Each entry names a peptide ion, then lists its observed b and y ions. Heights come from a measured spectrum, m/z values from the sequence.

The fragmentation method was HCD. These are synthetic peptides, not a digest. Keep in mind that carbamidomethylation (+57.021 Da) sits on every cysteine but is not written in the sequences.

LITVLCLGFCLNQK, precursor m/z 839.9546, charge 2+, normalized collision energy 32
147.113 9 y1
227.175 62 b2
275.171 8 y2
328.223 48 b3
389.214 31 y3
427.292 31 b4
502.298 18 y4
540.376 3 b5
662.329 36 y5
700.406 3 b6
809.397 22 y6
866.419 100 y7
979.503 57 y8
1139.534 93 y9
1252.618 64 y10
1351.686 18 y11
1452.734 26 y12

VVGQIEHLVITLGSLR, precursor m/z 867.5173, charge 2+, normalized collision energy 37
175.119 27 y1
199.144 52 b2
256.166 8 b3
288.203 7 y2
384.224 29 b4
432.257 19 y4
497.308 8 b5
545.341 19 y5
554.846 14 y10++
646.388 40 y6
759.472 73 y7
763.410 16 b7
768.449 23 y14++
817.983 7 y15++
858.541 100 y8
876.494 16 b8
971.625 98 y9
975.562 11 b9
1108.684 97 y10
1237.726 89 y11
1350.810 34 y12
1535.890 20 y14

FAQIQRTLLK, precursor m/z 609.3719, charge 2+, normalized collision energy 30
147.113 100 y1
219.113 31 b2
260.197 51 y2
347.171 48 b3
372.711 4 b6++
373.281 5 y3
423.235 20 b7++
436.290 3 y7++
460.255 6 b4
474.329 4 y4
479.777 9 b8++
500.319 62 y8++
535.838 56 y9++
630.430 15 y5
744.415 10 b6
758.488 42 y6
845.463 18 b7
871.572 44 y7
958.547 53 b8
999.631 32 y8
1071.631 49 b9

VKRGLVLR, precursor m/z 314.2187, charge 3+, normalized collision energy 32
175.119 46 y1
228.171 1 b2
277.692 1 b5++
288.203 18 y2
357.243 17 y6++
387.271 12 y3
421.290 100 y7++
441.293 1 b4
500.355 3 y4
554.377 12 b5
557.377 24 y5

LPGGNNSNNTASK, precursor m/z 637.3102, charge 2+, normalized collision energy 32
147.113 5 y1
211.144 4 b2
234.145 12 y2
268.166 1 b3
305.182 5 y3
406.230 2 y4
520.273 3 y5
580.768 100 y12++
634.315 3 y6
721.348 5 y7
835.390 4 y8
949.433 3 y9
1006.455 5 y10
1063.476 21 y11
1160.529 5 y12

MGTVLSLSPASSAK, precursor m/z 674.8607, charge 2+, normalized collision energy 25
147.113 2 y1
189.069 3 b2
218.150 1 y2
290.117 16 b3
305.182 3 y3
389.185 16 b4
392.214 3 y4
480.772 2 y10++
502.269 14 b5
530.306 1 y11++
560.304 26 y6
580.830 2 y12++
589.301 5 b6
647.336 48 y7
702.385 3 b7
760.420 31 y8
789.417 2 b8
847.452 100 y9
960.536 69 y10
1059.604 11 y11
1160.652 1 y12
1217.674 4 y13

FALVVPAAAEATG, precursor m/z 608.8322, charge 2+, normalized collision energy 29
177.087 91 y2
219.113 76 b2
248.124 11 y3
332.197 98 b3
431.265 100 b4
530.334 47 b5
687.331 84 y8
769.461 13 b8
786.399 15 y9
840.498 31 b9
969.540 11 b10
1040.578 14 b11

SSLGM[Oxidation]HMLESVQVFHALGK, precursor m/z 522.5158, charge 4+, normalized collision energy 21
175.071 23 b2
288.155 2 b3
437.202 2 b8++
450.259 3 y8++
499.793 1 y9++
501.723 1 b9++
525.314 1 y5
532.617 2 y14+++
543.309 5 y10++
581.629 3 y15+++
600.636 64 y16+++
607.830 8 y11++
638.331 100 y17+++
658.802 1 b12++
664.372 5 y12++
667.341 16 y18+++
672.383 3 y6
729.892 1 y13++
771.451 3 y7
798.422 1 y14++
899.510 1 y8

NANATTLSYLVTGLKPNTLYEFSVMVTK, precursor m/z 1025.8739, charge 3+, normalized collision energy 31
147.113 34 y1
186.087 100 b2
248.160 40 y2
300.130 53 b3
347.229 34 y3
371.167 45 b4
472.215 9 b5
478.269 38 y4
577.338 12 y5
664.370 12 y6
764.889 9 y13++
811.438 14 y7
828.937 14 y14++
913.990 7 y16++
940.481 12 y8
964.514 17 y17++
1014.048 14 y18++
1070.590 10 y19++
1103.544 33 y9
1152.121 10 y20++
1195.637 36 y21++
1216.628 10 y10
1252.179 16 y22++
1302.703 16 y23++
1353.227 22 y24++
1388.746 21 y25++
1445.767 7 y26++
1528.772 72 y13
1656.867 16 y14
1826.972 7 y16
1928.020 10 y17